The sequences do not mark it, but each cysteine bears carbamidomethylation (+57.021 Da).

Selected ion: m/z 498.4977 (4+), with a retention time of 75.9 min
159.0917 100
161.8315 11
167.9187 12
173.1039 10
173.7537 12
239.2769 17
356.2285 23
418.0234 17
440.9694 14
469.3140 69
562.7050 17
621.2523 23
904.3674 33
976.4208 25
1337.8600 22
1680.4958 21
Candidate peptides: {"KGVALVDFWAPWCGPCK": 0.90}
Chemical formula: C93H135N23O22S2; Backbone bonds with an ion: 4 of 16; Protein match: Thioredoxin (trxA, P66928); Stretches of unproven order: K1-A4, V6-A10, P11-W12, C13-K17
Ion assignments:
159.0917: immonium W
469.3140: b5
904.3674: y7
356.2285: b4
621.2523: y5

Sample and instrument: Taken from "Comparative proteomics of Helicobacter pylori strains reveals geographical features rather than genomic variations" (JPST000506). Sample details: organism: Helicobacter pylori. The peptides come from proteins digested with trypsin.